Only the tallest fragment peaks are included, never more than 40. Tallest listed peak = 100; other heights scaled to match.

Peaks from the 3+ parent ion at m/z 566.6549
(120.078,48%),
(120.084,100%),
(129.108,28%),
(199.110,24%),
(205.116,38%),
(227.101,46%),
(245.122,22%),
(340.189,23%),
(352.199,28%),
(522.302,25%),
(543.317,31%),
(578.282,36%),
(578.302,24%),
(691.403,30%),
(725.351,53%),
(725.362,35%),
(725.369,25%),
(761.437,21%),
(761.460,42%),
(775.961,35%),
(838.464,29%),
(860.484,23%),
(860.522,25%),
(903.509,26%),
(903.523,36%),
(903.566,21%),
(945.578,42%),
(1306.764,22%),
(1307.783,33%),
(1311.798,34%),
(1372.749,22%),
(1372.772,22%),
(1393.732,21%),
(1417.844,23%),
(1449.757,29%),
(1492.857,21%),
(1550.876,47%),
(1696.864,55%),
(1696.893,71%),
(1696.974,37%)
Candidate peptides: {"FPEITHIVIKESVVS": "90%"}
Modifications: none; Error: +1.7 ppm; Intensity explained: 16%; Protein match: Tyrosine-protein kinase JAK1 (JAK1, P23458); Location: 369-383; Order not shown by the fragments: P2-H6, I7-V8, I9-V13, V14-S15
Matched peaks: 120.08 imm. F, 205.12 y2, 725.36 b6, 761.44 y7, 1306.76 y12-H2O, 1550.88 y14

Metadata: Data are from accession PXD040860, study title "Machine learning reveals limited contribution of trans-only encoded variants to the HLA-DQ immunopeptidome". The sample under study is from Homo sapiens. Sample details: run type: fraction series; strain: IHW09013; material: HLA-homozygous B lymphoblastoid cells; medium: RPMI with 15% fetal bovine serum and sodium pyruvate; extract: HLA-DQ-bound peptides (SPVL3 antibody affinity eluate); fraction: RP-HPLC fraction 23. The peptides were measured without protease digestion. The instrument used was TripleTOF 5600.